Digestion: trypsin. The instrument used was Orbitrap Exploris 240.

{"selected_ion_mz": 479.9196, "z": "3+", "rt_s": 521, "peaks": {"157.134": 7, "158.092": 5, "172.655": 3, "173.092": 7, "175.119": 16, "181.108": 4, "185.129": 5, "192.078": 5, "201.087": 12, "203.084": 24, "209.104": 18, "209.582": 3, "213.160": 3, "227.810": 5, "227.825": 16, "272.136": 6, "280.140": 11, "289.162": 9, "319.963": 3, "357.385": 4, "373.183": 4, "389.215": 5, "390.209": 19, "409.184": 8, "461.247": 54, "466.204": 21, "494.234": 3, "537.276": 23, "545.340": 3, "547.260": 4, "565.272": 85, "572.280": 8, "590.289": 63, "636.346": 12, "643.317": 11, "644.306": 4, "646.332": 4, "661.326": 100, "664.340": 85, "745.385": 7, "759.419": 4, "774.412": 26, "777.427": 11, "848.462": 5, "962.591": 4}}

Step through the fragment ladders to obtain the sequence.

Precursor m/z 479.9196 at 3+ works out to 1436.737 Da neutral mass.

y ions: C-terminus first, starting mass water plus a proton (19.018):
y1 175.119: +156.101 = R
y2 289.162: +114.043 = N
y3 390.209: +101.047 = T
y4 461.247: +71.038 = A
y5 590.289: +129.042 = E
y6 661.326: +71.037 = A
y7 774.412: +113.086 = L/I
From the last y ion to the whole peptide (MH+): 663.33 = residues not identified by this step

Take a proton (1.007) as the start and read the b series from the N-terminus:
b2 209.104: +208.097 = a mass that would fit A + H
b3 280.140: +71.036 = A
b4 409.184: +129.044 = E
b5 466.204: +57.020 = G
b6 565.272: +99.068 = V
b7 664.340: +99.068 = V
b8 777.427: +113.087 = L/I
b9 848.462: +71.035 = A

These singly charged ions give only part of the sequence: [208.097 Da]AEGVVLAEATNR. Each L may be isoleucine.

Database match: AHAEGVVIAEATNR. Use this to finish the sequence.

The gap of 208.097 is AH, calculated 208.096.
The whole peptide comes to 1436.737 Da, against 1436.737 measured.

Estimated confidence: secure, 99%
Labelled peaks: {"int IA-CO": 157.134, "y1-NH3": 158.092, "int AT": 173.092, "y1": 175.119, "a2": 181.108, "int IA": 185.129, "int AE": 201.087, "b2": 209.104, "int VI": 213.160, "y2-NH3": 272.136, "b3": 280.140, "y2": 289.162, "y3-NH3": 373.183, "b8++": 389.215, "y3": 390.209, "b4": 409.184, "y4": 461.247, "b5": 466.204, "a6": 537.276, "b6-H2O": 547.260, "b6": 565.272, "y5-H2O": 572.280, "y5": 590.289, "a7": 636.346, "y6-H2O": 643.317, "y6-NH3": 644.306, "b7-H2O": 646.332, "y6": 661.326, "b7": 664.340, "b8-H2O": 759.419, "y7": 774.412, "b8": 777.427, "b9": 848.462}